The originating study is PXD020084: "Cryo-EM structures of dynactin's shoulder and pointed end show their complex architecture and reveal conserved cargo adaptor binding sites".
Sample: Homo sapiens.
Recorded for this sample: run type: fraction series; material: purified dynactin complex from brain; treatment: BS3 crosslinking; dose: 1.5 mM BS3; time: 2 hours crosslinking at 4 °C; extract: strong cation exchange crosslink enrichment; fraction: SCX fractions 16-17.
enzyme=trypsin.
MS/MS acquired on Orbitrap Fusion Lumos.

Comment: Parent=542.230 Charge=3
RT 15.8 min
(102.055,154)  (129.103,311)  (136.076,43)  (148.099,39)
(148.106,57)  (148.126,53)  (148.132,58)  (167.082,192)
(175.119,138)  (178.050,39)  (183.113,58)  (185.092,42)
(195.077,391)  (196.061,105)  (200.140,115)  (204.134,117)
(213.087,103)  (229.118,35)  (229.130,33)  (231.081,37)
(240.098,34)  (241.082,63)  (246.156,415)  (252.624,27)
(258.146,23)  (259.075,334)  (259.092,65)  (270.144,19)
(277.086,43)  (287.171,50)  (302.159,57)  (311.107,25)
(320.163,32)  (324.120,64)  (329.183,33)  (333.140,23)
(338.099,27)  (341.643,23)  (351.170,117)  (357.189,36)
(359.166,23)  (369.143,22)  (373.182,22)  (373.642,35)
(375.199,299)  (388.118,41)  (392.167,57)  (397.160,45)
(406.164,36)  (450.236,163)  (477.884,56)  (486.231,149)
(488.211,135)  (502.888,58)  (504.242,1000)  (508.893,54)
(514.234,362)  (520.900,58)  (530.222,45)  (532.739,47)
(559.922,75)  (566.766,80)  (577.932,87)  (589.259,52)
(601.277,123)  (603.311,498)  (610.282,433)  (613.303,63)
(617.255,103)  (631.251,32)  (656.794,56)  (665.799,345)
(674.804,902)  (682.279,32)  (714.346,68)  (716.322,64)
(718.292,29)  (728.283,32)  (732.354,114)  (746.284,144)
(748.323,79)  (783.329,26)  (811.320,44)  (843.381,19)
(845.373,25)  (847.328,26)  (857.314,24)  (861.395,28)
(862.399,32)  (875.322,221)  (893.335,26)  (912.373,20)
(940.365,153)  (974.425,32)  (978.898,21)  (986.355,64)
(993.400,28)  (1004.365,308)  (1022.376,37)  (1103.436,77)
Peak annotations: 504.24 = y4 | 674.80 = y11 2+ | 603.31 = y5 | 610.28 = y10 2+ | 246.16 = y2 | 665.80 = y11-H2O 2+ | 259.08 = b2-H2O | 1004.37 = b8-H2O | 375.20 = y3 | 875.32 = b7-H2O | 102.06 = a1 | 486.23 = y4-H2O | 746.28 = b6-H2O | 175.12 = y1 | 488.21 = int ESRD | 601.28 = y10-H2O 2+ | 732.35 = y6 | 213.09 = b2-CH4SO | 566.77 = y9 2+ | 748.32 = y12 2+ | 1103.44 = b9-H2O | 714.35 = y6-H2O | 259.09 = int EE | 716.32 = y12-CH4SO 2+ | 241.08 = int EE-H2O | 520.90 = p-CH4SO 3+ | 302.16 = y5 2+ | 530.22 = int RDEE | 277.09 = b2 | 388.12 = b3-H2O | 1022.38 = b8 | 357.19 = y3-H2O | 229.12 = int EV | 373.64 = b6-H2O 2+ | 229.13 = y2-NH3 | 631.25 = b5-H2O | 861.40 = y7 | 252.62 = y4 2+ | 893.34 = b7 | 359.17 = int SRD | 373.18 = int ESR | 843.38 = y7-H2O
ID: EM[+15.9949]ESRDEEVEEAR
Match confidence: 99%
Also possible: none close
Mods: oxidation on M2
Calculated monoisotopic mass: 1623.6682 Da
Explained intensity: 63%
Bonds covered: 11 of 12
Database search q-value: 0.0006
Order taken from the database: R5-D6